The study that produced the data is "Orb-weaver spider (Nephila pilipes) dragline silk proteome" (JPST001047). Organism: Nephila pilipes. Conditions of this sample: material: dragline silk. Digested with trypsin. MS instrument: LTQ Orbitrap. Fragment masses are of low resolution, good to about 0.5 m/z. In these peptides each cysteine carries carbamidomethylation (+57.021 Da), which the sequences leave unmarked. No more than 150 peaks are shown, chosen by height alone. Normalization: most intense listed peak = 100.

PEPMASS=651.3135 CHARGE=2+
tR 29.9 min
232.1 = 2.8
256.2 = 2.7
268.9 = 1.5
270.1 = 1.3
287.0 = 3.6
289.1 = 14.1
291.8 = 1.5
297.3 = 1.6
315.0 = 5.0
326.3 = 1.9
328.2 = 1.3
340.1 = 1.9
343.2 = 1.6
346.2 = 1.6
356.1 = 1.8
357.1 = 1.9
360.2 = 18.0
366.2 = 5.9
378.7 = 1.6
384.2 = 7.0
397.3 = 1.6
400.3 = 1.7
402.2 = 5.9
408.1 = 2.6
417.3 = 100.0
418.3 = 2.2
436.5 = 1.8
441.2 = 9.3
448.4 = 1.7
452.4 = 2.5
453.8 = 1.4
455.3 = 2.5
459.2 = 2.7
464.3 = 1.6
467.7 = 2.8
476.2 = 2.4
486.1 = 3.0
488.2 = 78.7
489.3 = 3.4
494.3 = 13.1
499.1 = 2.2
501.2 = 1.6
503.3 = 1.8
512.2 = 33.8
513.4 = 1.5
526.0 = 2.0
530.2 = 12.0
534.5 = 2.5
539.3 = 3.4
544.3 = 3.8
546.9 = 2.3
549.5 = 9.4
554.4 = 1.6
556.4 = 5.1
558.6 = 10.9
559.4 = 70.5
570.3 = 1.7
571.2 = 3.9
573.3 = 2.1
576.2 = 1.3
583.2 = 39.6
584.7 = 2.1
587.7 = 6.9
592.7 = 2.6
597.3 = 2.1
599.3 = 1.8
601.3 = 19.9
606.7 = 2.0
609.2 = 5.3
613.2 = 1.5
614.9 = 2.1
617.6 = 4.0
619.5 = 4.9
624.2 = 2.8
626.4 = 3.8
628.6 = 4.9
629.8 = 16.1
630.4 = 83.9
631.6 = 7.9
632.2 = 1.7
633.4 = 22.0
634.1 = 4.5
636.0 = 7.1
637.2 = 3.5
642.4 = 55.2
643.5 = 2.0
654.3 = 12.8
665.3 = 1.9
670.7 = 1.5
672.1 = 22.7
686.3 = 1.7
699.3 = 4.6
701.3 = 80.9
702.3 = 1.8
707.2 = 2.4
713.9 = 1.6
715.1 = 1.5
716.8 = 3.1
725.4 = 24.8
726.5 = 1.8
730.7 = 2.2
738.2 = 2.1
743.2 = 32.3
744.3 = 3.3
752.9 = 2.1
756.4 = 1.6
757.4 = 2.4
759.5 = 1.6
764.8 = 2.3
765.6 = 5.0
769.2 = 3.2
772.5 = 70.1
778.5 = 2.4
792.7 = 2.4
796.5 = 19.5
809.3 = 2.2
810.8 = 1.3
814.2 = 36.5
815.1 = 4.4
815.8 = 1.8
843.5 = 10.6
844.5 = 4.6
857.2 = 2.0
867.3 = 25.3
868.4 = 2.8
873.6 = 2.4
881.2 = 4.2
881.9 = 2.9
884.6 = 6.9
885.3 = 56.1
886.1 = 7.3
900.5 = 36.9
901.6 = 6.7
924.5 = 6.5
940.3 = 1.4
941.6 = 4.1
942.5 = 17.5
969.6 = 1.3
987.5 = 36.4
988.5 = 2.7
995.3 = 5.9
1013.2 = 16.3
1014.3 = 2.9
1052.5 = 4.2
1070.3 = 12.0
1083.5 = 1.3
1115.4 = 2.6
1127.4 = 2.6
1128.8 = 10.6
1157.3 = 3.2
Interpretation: GEGASGAAAAAAGAGGR, probability 99%
Modifications: none
Elemental formula: C50H84N20O21
Theoretical neutral mass: 1300.6120 Da
Backbone bonds with an ion: 14 of 16
Protein match: Major ampullate spidroin 3C variant 1 (MaSp3C1, A0A8X6USJ2)
Peptide ends: one end was not made by the enzyme
Order not fixed by the main ion series: G1-E2, G3-A4
Annotation:
ion	m/z
y2	232.1
y3	289.1
y4	360.2
y5	417.3
y6	488.2
y7	559.4
y8	630.4
y9	701.3
y10	772.5
y11	843.5
y12	900.5
y13	987.5
y13 2+	494.3
y15 2+	558.6
b5	402.2
b6	459.2
b7	530.2
b8	601.3
b9	672.1
b10	743.2
b11	814.2
b12	885.3
b13	942.5
b14	1013.2
b15	1070.3
b16	1127.4
y15-H2O 2+	549.5
b5-H2O	384.2
b6-H2O	441.2
b7-H2O	512.2
b8-H2O	583.2
b9-H2O	654.3
b10-H2O	725.4
b11-H2O	796.5
b12-H2O	867.3
b15-H2O	1052.5
p-H2O 2+	642.4
y5 M+1	418.3
y6 M+1	489.3
b7-H2O M+1	513.4
y8 M+1	631.6
y9 M+1	702.3
b10-H2O M+1	726.5
b10 M+1	744.3
b11 M+1	815.1
y11 M+1	844.5
b12-H2O M+1	868.4
y12 M+1	901.6
y13 M+1	988.5
b14 M+1	1014.3